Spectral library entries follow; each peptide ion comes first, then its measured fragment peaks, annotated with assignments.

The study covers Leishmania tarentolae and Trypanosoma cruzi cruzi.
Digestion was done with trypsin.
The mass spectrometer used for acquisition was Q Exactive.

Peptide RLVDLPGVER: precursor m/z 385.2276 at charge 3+
85.080	2
86.097	41 <imm L/I>
88.040	5 <imm D>
97.514	9
108.573	3
155.081	4 <PG internal>
157.108	4 <y1-18>
174.003	3
175.119	12 <y1>
210.025	7
225.043	4
249.987	4
254.149	3 <PGV internal>
270.192	6 <b2>
279.155	37 <y5^2>
287.132	4 <y2-17>
294.089	4
304.160	5 <y2>
349.686	4
351.381	3
369.262	6 <b3>
403.229	6 <y3>
412.302	9
460.249	48 <y4>
467.259	6 <b4-17>
484.287	100 <b4>
502.210	4
557.304	39 <y5>
597.372	17 <b5>
751.435	3
757.043	3
Posterior probability: 0.99